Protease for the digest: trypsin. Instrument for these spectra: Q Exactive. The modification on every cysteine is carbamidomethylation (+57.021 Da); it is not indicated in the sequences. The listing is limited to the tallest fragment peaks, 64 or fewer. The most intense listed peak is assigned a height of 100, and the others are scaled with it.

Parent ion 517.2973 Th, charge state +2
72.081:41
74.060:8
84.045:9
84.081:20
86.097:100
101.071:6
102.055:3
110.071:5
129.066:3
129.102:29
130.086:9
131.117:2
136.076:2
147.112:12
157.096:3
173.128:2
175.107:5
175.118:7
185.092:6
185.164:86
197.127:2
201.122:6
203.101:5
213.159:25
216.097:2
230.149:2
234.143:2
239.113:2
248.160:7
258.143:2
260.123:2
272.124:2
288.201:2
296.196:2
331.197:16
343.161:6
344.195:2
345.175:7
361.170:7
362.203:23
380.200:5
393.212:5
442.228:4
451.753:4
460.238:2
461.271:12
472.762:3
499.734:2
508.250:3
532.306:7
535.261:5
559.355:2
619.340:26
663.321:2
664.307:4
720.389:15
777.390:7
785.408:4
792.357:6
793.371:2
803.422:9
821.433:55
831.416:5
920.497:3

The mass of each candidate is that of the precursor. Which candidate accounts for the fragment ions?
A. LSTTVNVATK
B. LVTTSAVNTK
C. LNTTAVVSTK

Final answer: B, LVTTSAVNTK. Matched b and y ions stand at 5 for A, 10 for B and 3 for C.

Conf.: 99%
Peak identities: 147.112 -> y1 | 248.160 -> y2 | 362.203 -> y3 | 461.271 -> y4 | 532.306 -> y5 | 619.340 -> y6 | 720.389 -> y7 | 821.433 -> y8 | 920.497 -> y9 | 213.159 -> b2 | 129.102 -> y1-H2O | 130.086 -> y1-NH3 | 230.149 -> y2-H2O | 344.195 -> y3-H2O | 345.175 -> y3-NH3 | 258.143 -> y5-NH3^2 | 803.422 -> y8-H2O | 451.753 -> y9-H2O^2 | 296.196 -> b3-H2O | 185.164 -> a2 | 173.128 -> VT-CO internal | 175.107 -> TT-CO internal | 185.092 -> TT-H2O internal | 201.122 -> VT internal | 203.101 -> TT internal | 216.097 -> NT internal | 260.123 -> TSA internal | 361.170 -> TTSA internal | 72.081 -> Imm-V | 74.060 -> Imm-T | 84.081 -> Imm-K-NH3 | 86.097 -> Imm-L/I